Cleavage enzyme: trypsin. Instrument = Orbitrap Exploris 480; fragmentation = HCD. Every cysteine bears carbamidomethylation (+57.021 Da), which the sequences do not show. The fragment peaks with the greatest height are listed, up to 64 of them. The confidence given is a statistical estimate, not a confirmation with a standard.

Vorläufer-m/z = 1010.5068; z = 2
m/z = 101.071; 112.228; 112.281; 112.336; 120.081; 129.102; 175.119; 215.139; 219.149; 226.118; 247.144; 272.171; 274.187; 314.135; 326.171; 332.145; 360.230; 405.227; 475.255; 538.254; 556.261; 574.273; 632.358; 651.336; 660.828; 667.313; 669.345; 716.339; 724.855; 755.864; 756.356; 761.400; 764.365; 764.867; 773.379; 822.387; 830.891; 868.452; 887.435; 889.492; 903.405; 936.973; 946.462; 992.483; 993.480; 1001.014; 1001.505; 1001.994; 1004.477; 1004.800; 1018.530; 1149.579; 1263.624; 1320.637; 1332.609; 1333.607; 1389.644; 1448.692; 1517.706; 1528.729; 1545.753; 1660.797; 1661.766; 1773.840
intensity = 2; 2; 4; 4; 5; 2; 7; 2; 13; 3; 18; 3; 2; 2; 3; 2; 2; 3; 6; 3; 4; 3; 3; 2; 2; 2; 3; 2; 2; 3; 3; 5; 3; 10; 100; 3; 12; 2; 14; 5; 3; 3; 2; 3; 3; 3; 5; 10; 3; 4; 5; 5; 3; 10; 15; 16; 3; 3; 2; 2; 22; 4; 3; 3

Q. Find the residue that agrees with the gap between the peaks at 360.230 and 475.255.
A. gap=115.025; residue=aspartate (D); residue mass=115.027

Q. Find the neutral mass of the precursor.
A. 2018.999 Da, found by subtracting 1.00728 from the m/z and multiplying the difference by 2.

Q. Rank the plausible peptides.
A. FVLDPQGNMEKENLMVR
Est. probability: 0.99

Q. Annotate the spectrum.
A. 101.071 imm(Q) | 120.081 imm(F) | 175.119 y1 | 219.149 a2 | 226.118 PQ internal | 247.144 b2 | 274.187 y2 | 326.171 LDP internal | 360.230 b3 | 405.227 y3 | 475.255 b4 | 632.358 y5 | 660.828 y11^2+ | 716.339 y12-NH3^2+ | 724.855 y12^2+ | 761.400 y6 | 764.365 y13-H2O^2+ | 764.867 y13-NH3^2+ | 773.379 y13^2+ | 822.387 y14-NH3^2+ | 830.891 y14^2+ | 887.435 y15^2+ | 889.492 y7 | 936.973 y16^2+ | 1001.505 p-H2O^2+ | 1001.994 p-NH3^2+ | 1018.530 y8 | 1149.579 y9 | 1263.624 y10 | 1320.637 y11 | 1448.692 y12 | 1528.729 y13-NH3 | 1545.753 y13 | 1660.797 y14 | 1773.840 y15